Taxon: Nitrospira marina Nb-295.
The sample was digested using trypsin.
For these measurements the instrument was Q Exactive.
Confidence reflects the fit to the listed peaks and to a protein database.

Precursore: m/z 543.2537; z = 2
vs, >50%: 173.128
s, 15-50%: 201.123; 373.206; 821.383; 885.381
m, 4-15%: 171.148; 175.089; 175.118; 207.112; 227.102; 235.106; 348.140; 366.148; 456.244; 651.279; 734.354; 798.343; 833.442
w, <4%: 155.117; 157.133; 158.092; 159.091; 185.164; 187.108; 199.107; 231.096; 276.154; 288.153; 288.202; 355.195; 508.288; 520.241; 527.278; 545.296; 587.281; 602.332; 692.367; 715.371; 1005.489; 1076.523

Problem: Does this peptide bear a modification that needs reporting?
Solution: Affirmative: oxidation on M6.

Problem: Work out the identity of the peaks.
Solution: [(276.154, "y2 +EK"), (373.206, "y3 +P"), (520.241, "y4 +M(ox)"), (651.279, "y5 +M"), (798.343, "y6 +F"), (885.381, "y7 +S"), (201.123, "b2 +TV"), (288.153, "b3 +S"), (355.195, "y3-H2O"), (456.244, "y4-CH4SO"), (587.281, "y5-CH4SO"), (734.354, "y6-CH4SO"), (821.383, "y7-CH4SO"), (173.128, "a2"), (187.108, "int VS"), (199.107, "int PE-CO"), (207.112, "int SF-CO"), (227.102, "int PE"), (235.106, "int SF"), (366.148, "int SFM")]

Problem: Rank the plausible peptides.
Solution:
  TVSFMM(ox)PEK 0.95